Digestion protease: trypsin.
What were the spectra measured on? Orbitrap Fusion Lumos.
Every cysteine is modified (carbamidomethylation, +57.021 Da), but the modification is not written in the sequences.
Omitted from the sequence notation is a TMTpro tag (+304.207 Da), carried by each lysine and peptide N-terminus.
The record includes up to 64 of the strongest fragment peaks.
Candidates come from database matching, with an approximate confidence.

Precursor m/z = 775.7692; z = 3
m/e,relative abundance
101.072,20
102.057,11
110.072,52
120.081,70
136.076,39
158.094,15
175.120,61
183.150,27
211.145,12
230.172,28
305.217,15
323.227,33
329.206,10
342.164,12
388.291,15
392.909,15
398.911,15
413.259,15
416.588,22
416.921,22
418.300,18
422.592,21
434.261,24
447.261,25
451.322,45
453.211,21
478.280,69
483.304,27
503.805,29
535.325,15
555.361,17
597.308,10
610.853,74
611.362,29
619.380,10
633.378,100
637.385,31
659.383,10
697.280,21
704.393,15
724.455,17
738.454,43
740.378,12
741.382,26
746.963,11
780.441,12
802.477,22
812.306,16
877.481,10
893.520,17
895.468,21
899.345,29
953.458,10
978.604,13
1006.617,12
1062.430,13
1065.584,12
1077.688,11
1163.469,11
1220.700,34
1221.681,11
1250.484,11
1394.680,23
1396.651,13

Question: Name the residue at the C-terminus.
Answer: K (lysine).

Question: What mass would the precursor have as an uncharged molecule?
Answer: Result 2324.286 Da; calc: (m/z − 1.00728) × 3.

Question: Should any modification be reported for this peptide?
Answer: Modifications to report: none.

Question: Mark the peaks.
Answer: y1 +K = 451.322 | y3 +GE = 637.385 | y5 +EE = 895.468 | b4 = 780.441 | b5 +L = 893.520 | b5^2+ = 447.261 | b6 +I = 1006.617 | b6^2+ = 503.805 | b8 +VD = 1220.700 | b8^2+ = 610.853 | b9^2+ +P = 659.383 | y3-18 = 619.380 | a6 = 978.604 | E immonium = 102.057 | F immonium = 120.081 | whole tag = 305.217

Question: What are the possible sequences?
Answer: RGDFLIVDPIEEGEK 90%

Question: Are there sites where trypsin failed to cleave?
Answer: No cut occurred after R1, so the count is 1.

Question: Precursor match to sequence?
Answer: m/z (calc) = 775.7697; error = -0.7 ppm.

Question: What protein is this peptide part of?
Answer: Probable RNA-binding protein EIF1AD (Eif1ad, Q3THJ3), residues 65 to 79.